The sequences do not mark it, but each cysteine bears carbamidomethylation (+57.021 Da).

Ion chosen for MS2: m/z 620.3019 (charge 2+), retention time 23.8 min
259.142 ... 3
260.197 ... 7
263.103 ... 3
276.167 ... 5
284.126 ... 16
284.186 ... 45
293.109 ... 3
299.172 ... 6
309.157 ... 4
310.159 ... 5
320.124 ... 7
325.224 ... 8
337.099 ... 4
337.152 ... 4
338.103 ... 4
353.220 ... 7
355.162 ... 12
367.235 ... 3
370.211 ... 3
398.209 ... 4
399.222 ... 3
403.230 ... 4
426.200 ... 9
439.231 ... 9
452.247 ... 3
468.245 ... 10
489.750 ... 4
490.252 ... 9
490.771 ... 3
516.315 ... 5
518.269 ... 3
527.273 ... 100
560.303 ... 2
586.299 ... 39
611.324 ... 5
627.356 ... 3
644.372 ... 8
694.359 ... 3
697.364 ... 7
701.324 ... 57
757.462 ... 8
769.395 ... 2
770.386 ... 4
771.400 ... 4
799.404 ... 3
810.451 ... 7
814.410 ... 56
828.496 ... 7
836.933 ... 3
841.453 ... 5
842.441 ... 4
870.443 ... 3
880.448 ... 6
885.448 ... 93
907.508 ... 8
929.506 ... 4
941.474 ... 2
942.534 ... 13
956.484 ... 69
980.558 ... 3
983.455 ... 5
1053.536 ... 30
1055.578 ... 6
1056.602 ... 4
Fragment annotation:
m/z 259.142: y2-NH3
m/z 263.103: internal DF
m/z 276.167: y2
m/z 284.126: b3
m/z 337.152: b4-H2O
m/z 353.220: internal PAAL
m/z 355.162: b4
m/z 426.200: b5
m/z 439.231: y3
m/z 468.245: internal PAALD
m/z 518.269: y9-H2O²⁺
m/z 527.273: y9²⁺
m/z 586.299: y4
m/z 701.324: y5
m/z 814.410: y6
m/z 885.448: y7
m/z 956.484: y8
m/z 1053.536: y9
Proposed sequence: DAPAALDFYTR [near certain, 99%]
Monoisotopic mass: 1238.5932 Da
Explained intensity: 66%
Neutral mass: 1238.589 Da
Likely co-fragmented peptide: LAINAIQLGQAK/2 at m/z 620.37, with y4 403.230, y5 516.315, y6 644.372, y7 757.462, y8 828.496, y9 942.534

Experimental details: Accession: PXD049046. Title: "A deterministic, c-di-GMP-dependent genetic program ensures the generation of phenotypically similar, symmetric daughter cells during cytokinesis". The sample was sourced from Myxococcus xanthus. Cleavage enzyme: trypsin. Tandem mass spectra were obtained on Orbitrap Exploris 480 by means of HCD fragmentation.